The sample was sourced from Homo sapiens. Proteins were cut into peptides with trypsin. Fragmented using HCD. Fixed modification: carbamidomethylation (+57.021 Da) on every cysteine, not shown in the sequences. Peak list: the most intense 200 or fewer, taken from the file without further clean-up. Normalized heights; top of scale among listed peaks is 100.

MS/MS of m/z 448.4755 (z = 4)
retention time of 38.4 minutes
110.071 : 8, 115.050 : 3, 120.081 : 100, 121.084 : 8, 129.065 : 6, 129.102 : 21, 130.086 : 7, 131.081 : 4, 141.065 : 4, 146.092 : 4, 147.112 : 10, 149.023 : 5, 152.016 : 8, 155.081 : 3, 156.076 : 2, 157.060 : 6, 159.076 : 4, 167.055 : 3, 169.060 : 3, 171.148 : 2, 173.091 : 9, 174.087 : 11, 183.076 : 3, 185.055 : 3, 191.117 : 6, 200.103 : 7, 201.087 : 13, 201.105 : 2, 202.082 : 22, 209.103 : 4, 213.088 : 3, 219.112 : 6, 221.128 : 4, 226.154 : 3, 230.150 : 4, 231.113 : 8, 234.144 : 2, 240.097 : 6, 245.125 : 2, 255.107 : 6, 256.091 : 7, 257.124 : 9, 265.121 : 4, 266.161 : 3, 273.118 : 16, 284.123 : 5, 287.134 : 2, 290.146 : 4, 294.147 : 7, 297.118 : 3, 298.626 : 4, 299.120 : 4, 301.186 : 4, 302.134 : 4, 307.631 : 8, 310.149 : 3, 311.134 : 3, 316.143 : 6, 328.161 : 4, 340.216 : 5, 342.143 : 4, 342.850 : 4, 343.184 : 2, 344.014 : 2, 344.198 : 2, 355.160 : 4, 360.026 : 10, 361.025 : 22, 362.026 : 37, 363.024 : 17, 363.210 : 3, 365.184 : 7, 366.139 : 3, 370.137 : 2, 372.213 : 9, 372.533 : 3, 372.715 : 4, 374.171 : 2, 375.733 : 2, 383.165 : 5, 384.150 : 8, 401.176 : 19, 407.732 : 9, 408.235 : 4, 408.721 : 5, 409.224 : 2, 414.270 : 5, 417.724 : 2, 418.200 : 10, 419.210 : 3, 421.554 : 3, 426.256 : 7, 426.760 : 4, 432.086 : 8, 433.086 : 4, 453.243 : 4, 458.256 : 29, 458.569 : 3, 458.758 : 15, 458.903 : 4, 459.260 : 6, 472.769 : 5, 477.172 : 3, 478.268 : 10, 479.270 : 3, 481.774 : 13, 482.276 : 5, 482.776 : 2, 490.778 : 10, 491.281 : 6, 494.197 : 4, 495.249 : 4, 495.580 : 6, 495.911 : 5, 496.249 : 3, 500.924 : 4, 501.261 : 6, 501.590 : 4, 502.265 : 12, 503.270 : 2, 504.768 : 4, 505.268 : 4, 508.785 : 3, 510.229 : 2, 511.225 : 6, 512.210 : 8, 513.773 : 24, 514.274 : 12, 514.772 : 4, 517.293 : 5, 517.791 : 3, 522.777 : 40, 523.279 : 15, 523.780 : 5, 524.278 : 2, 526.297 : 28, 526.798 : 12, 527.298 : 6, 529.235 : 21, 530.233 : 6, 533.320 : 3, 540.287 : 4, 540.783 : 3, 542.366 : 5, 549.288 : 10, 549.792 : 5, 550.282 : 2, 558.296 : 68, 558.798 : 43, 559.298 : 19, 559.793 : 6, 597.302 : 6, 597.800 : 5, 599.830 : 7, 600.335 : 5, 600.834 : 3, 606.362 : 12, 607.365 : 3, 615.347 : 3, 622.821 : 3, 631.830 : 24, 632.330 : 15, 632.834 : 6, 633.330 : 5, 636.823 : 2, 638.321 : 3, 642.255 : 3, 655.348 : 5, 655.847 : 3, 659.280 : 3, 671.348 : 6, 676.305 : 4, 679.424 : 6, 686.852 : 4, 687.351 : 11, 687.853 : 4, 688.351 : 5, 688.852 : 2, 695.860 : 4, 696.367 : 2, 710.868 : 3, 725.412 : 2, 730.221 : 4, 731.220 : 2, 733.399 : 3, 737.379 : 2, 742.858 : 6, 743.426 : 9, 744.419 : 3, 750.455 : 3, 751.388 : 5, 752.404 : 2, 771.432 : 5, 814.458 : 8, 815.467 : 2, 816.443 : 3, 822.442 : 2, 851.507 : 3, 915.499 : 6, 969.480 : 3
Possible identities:
* NSAQQFAETAHKLAM[Oxidation]K - almost certain, 99%
Modified residues: oxidation on M15 | Formula: C76H123N23O25S | Calculated monoisotopic mass: 1789.8781 Da | Precursor error: -2.9 ppm | Explained intensity: 69% | Organism: Homo sapiens | Neutral mass: 1789.873 Da
Interpreted peaks:
* 110.07 = immonium H
* 120.08 = immonium F
* 121.08 = immonium F iso1
* 129.10 = y1-H2O
* 130.09 = y1-NH3
* 131.08 = internal SA-CO
* 141.07 = internal SA-H2O
* 147.11 = y1
* 155.08 = internal TA-H2O
* 159.08 = internal SA
* 173.09 = internal TA
* 174.09 = a2
* 183.08 = internal AE-H2O
* 185.06 = b2-NH3
* 191.12 = internal FA-CO
* 200.10 = internal AQ
* 201.09 = internal AE
* 201.11 = internal AQ iso1
* 202.08 = b2
* 209.10 = internal AH
* 219.11 = internal FA
* 230.15 = y2-CH4SO
* 245.13 = a3
* 255.11 = b3-H2O
* 256.09 = b3-NH3
* 257.12 = internal QQ
* 266.16 = internal HK
* 273.12 = b3
* 284.12 = internal AET-H2O
* 287.13 = internal SAQ
* 294.15 = y2
* 301.19 = y3-CH4SO
* 302.13 = internal AET
* 310.15 = internal TAH
* 328.16 = internal AQQ
* 340.22 = y6-CH4SO²⁺
* 365.18 = y3
* 372.21 = y6²⁺
* 372.53 = y10³⁺
* 372.72 = y6²⁺ iso1
* 375.73 = y7-CH4SO²⁺
* 383.17 = b4-H2O
* 384.15 = b4-NH3
* 401.18 = b4
* 407.73 = y7²⁺
* 408.24 = y7²⁺ iso1
* 414.27 = y4-CH4SO
* 421.55 = y11³⁺
* 426.26 = y8-CH4SO²⁺
* 426.76 = y8-CH4SO²⁺ iso1
* 458.26 = y8²⁺
* 458.76 = y8²⁺ iso1
* 459.26 = y8²⁺ iso2
* 478.27 = y4
* 479.27 = y4 iso1
* 490.78 = y9-CH4SO²⁺
* 491.28 = y9-CH4SO²⁺ iso1
* 511.23 = b5-H2O
* 512.21 = b5-NH3
* 513.77 = y9-H2O²⁺
* 514.27 = y9-H2O²⁺ iso1
* 514.77 = y9-H2O²⁺ iso2
* 522.78 = y9²⁺
* 523.28 = y9²⁺ iso1
* 523.78 = y9²⁺ iso2
* 524.28 = y9²⁺ iso3
* 526.30 = y10-CH4SO²⁺
* 526.80 = y10-CH4SO²⁺ iso1
* 527.30 = y10-CH4SO²⁺ iso2
* 529.24 = b5
* 530.23 = b5 iso1
* 542.37 = y5-CH4SO
* 549.29 = y10-H2O²⁺
* 549.79 = y10-H2O²⁺ iso1
* 558.30 = y10²⁺
* 558.80 = y10²⁺ iso1
* 559.30 = y10²⁺ iso2
* 599.83 = y11-CH4SO²⁺
* 600.34 = y11-CH4SO²⁺ iso1
* 600.83 = y11-CH4SO²⁺ iso2
* 606.36 = y5
* 607.37 = y5 iso1
* 622.82 = y11-H2O²⁺
* 631.83 = y11²⁺
* 632.33 = y11²⁺ iso1
* 632.83 = y11²⁺ iso2
* 633.33 = y11²⁺ iso3
* 659.28 = b6-NH3
* 676.31 = b6
* 679.42 = y6-CH4SO
* 686.85 = y12-H2O²⁺
* 687.35 = y12-NH3²⁺
* 687.85 = y12-NH3²⁺ iso1
* 688.35 = y12-NH3²⁺ iso2
* 688.85 = y12-NH3²⁺ iso3
* 695.86 = y12²⁺
* 696.37 = y12²⁺ iso1
* 743.43 = y6
* 750.46 = y7-CH4SO
* 814.46 = y7
* 815.47 = y7 iso1
* 851.51 = y8-CH4SO
* 915.50 = y8